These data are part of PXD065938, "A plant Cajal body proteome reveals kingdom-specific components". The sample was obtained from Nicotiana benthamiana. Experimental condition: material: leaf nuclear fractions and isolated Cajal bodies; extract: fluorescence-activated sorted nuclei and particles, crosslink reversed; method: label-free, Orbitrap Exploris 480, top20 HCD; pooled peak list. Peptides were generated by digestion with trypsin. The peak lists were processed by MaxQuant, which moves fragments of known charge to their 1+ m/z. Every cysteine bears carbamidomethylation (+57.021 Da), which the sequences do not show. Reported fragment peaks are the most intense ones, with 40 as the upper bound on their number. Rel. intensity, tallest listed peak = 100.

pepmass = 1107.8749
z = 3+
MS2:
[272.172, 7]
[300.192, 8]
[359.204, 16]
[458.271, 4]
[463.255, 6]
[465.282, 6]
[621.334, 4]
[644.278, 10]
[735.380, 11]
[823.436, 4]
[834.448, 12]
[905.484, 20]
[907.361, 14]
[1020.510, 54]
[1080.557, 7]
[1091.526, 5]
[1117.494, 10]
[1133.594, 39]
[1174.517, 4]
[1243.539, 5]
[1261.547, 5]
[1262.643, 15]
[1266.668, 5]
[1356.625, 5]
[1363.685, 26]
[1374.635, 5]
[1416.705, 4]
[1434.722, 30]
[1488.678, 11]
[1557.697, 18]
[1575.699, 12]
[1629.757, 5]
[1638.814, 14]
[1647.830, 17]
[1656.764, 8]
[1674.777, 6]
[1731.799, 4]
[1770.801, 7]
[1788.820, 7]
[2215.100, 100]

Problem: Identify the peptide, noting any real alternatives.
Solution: {"SAEYM[+15.9949]THAPLGSLNSVGGVATEIN[+0.9840]AVNYVSPR": 0.98}

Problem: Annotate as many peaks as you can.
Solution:
- 272.172: y2
- 359.204: y3
- 458.271: y4
- 621.334: y5
- 735.380: y6
- 834.448: y7
- 905.484: y8
- 1020.510: y9
- 1133.594: y10
- 1262.643: y11
- 1363.685: y12
- 1434.722: y13
- 1647.830: y16
- 907.361: b8
- 1117.494: b10
- 1174.517: b11
- 1261.547: b12
- 1374.635: b13
- 1488.678: b14
- 1575.699: b15
- 1674.777: b16
- 1731.799: b17
- 1788.820: b18
- 1416.705: y13-H2O
- 1243.539: b12-H2O
- 1356.625: b13-H2O
- 1557.697: b15-H2O
- 1656.764: b16-H2O
- 1770.801: b18-H2O

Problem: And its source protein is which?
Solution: Photosystem II CP43 reaction center protein (psbC, Q3C1I3, Nicotiana sylvestris), residues 380 to 411; the same sequence is also encoded elsewhere (other genes: 1).

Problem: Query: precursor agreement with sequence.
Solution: Theory gives m/z 1107.8734; the error is then +1.4 ppm.